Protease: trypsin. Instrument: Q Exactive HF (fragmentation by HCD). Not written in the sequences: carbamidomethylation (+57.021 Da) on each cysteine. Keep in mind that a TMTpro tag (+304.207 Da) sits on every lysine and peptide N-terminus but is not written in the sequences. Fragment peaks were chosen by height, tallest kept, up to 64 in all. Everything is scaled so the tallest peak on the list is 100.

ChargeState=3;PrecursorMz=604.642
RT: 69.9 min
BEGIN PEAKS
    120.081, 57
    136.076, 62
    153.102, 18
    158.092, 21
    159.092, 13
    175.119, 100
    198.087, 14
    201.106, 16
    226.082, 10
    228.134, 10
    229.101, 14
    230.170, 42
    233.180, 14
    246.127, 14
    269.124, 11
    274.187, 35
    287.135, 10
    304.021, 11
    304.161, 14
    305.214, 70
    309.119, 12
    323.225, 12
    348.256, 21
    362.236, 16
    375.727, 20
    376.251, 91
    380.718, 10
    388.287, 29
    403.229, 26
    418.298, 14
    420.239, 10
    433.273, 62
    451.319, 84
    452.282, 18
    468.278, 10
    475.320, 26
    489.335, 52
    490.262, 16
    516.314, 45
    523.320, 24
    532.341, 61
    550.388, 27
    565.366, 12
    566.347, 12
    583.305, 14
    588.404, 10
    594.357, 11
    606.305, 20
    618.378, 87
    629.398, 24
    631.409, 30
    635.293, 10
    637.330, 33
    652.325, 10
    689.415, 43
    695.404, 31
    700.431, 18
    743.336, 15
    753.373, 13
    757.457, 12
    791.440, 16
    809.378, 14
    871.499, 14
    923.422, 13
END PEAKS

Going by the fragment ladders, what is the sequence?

Precursor record: m/z 604.642 | charge 3+ | neutral mass 1810.904 Da.

y series, C-terminal residue first, counted from water plus a proton (19.018):
y1 175.119: +156.101 = R
y2 274.187: +99.068 = V
y3 403.229: +129.042 = E
y4 490.262: +87.033 = S
y5 637.330: +147.068 = F
y7 809.378: +172.048 = perhaps D + G (order unknown)
y8 923.422: +114.044 = N
Last y ion to MH+: 888.49 = residues not identified by this step

The b series is read from the N-terminus and starts from a proton (1.007):
b1 376.251: +375.244 = A with the terminal +304.21
b2 489.335: +113.084 = L/I
b3 618.378: +129.043 = E
b4 689.415: +71.037 = A

Across the two ladders, b 689.415 to the complement of y 923.422: 200.08 = perhaps A + E (order unknown)

Combined: ALEA(200.08 Da)N(172.048 Da)FSEVR. These steps give only the mass of each gap. I and L are not distinguished.

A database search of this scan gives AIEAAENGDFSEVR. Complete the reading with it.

AE accounts for the 200.08 gap (calc. 200.080).
GD accounts for the 172.048 gap (calc. 172.048).
Calculated mass 1810.902 Da; observed 1810.904 Da.

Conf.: confident
Fragment assignments:
120.08 → imm. F
158.09 → y1-NH3
175.12 → y1
274.19 → y2
305.21 → intact tag
348.26 → a1
376.25 → b1
403.23 → y3
489.34 → b2
490.26 → y4
618.38 → b3
637.33 → y5
689.42 → b4
809.38 → y7
923.42 → y8